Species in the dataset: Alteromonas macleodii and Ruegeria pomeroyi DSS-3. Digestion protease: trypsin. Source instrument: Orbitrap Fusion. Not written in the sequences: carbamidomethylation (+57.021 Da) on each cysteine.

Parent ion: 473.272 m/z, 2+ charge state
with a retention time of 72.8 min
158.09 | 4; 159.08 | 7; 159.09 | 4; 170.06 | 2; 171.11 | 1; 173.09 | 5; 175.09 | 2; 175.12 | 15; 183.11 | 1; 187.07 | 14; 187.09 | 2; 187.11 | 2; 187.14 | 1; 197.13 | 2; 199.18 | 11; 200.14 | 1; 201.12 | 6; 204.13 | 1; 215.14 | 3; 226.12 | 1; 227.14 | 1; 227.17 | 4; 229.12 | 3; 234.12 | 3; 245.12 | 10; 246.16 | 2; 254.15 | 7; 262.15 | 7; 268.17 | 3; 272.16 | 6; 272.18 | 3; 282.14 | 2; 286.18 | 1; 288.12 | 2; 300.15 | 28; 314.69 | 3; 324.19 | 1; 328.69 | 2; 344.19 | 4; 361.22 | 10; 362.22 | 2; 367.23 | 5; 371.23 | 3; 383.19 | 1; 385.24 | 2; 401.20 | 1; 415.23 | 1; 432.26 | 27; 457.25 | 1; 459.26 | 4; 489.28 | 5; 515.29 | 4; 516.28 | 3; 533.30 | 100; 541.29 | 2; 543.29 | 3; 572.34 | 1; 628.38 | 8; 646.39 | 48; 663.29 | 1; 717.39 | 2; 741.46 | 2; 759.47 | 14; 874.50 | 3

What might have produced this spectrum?
ADLLTAVSR (confidence 99%)

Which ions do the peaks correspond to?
{"y1": 175.12, "y2": 262.15, "y3": 361.22, "y4": 432.26, "y5": 533.30, "y6": 646.39, "y7": 759.47, "y8": 874.50, "b2": 187.07, "b3": 300.15, "y1-NH3": 158.09, "y2-NH3": 245.12, "y3-NH3": 344.19, "y4-NH3": 415.23, "y5-H2O": 515.29, "y5-NH3": 516.28, "y6-H2O": 628.38, "y6-H2O^2+": 314.69, "y7-H2O": 741.46, "y7-H2O^2+": 371.23, "b3-H2O": 282.14, "a2": 159.08, "a3": 272.16, "int. AV": 171.11, "int. TA": 173.09, "int. VS": 187.11, "int. LT-CO": 187.14, "int. LT-H2O": 197.13, "int. LL-CO": 199.18, "int. DL-CO": 201.12, "int. LT": 215.14, "int. LL": 227.17, "int. DL": 229.12, "int. LTA-H2O": 268.17, "int. LTA": 286.18, "int. LTAV": 385.24}

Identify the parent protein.
Serine protease, subtilase family (SPOA0205, Q5LL24, Ruegeria pomeroyi), residues 650 to 658.

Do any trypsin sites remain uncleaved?
It has none.

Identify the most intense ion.
The peak at m/z 533.30 is y5: the last 5 residues (TAVSR), charge 1+.

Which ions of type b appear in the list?
b2 and b3.